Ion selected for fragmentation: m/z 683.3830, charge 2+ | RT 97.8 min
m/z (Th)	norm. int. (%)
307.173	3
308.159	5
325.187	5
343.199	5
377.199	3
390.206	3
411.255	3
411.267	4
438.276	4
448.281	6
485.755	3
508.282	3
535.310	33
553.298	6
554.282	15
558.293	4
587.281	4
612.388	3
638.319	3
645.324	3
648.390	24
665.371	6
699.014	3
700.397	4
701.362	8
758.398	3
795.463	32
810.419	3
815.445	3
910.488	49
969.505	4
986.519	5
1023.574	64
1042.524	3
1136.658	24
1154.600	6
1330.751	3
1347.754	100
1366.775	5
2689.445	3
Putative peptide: QTILDFLSSLTK (almost certain, 99%)
Modified residues: none
Chemical formula: C62H104N14O20
Mass error: -2.7 ppm
Backbone bonds with an ion: 7 of 11
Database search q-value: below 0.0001
Precursor neutral mass: 1364.751 Da
Labelled peaks: 325.187: b3-H2O | 343.199: b3 | 438.276: b4-H2O | 448.281: y4 | 535.310: y5 | 553.298: b5-H2O | 554.282: b5-NH3 | 648.390: y6 | 795.463: y7 | 910.488: y8 | 1023.574: y9 | 1136.658: y10

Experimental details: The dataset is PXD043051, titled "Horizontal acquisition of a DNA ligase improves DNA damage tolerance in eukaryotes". The biological source of the sample is Adineta vaga. Conditions of this sample: material: whole animal soluble protein extract. The peptides come from proteins digested with trypsin. Instrument for these spectra: timsTOF Pro.